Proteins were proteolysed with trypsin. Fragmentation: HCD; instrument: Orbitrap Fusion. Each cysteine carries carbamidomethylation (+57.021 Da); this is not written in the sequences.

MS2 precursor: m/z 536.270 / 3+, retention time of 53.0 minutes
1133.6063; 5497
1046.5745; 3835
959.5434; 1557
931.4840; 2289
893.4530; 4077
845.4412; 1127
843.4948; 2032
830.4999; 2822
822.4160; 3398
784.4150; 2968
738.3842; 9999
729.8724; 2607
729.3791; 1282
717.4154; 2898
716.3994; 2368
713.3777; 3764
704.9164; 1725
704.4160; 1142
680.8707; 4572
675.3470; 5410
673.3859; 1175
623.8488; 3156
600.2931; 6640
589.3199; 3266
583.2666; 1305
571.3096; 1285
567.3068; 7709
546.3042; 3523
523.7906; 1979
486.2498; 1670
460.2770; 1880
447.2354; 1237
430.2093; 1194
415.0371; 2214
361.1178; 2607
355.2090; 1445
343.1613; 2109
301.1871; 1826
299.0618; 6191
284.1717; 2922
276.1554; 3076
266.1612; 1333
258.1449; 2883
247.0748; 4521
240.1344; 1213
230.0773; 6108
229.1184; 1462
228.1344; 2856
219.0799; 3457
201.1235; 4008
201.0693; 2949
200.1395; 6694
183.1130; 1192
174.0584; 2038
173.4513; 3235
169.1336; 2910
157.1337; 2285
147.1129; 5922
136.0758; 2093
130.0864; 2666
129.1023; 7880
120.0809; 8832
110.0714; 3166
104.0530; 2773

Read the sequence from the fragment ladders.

Precursor m/z 536.270 at 3+ works out to 1605.788 Da neutral mass.

y-ion ladder, read starting at the C-terminus, from H2O plus a proton (19.018):
y1 147.1129: +128.0951 = K
y2 276.1554: +129.0425 = E
y4 460.2770: +184.1216 = a mass that would fit A + L/I
y5 589.3199: +129.0429 = E
y6 717.4154: +128.0955 = K
y7 830.4999: +113.0845 = L/I
y8 959.5434: +129.0435 = E
y9 1046.5745: +87.0311 = S
y10 1133.6063: +87.0318 = S
From the last y ion to the whole peptide (MH+): 473.19 = residues not identified by this step

b ladder as read from the N-terminus, with a proton (1.007) as the base:
b2 247.0748: +246.0675 = a mass that would fit D + M
b3 361.1178: +114.0430 = N

Joining the ladders at b 361.1178 and y 1133.6063: 113.08 = L/I

Together the steps give <gap 246.0675>NLSSELKE<gap 184.1216>EK, with each open stretch written as its mass. Mass does not tell L from I, so L stands for either.

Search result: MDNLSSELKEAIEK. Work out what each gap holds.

- MD: calculated 246.067, observed 246.0675
- AI: calculated 184.121, observed 184.1216
Whole peptide: calculated 1605.792 Da, measured 1605.788.

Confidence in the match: very strong, 99%
Marked peaks: 104.0530 imm M; 129.1023 y1-H2O; 130.0864 y1-NH3; 147.1129 y1; 219.0799 a2; 247.0748 b2; 258.1449 y2-H2O; 276.1554 y2; 343.1613 int. DNL; 361.1178 b3; 460.2770 y4; 523.7906 y9^2+; 567.3068 y10^2+; 571.3096 y5-H2O; 589.3199 y5; 623.8488 y11^2+; 680.8707 y12^2+; 717.4154 y6; 729.3791 y13-H2O^2+; 729.8724 y13-NH3^2+; 738.3842 y13^2+; 830.4999 y7; 959.5434 y8; 1046.5745 y9; 1133.6063 y10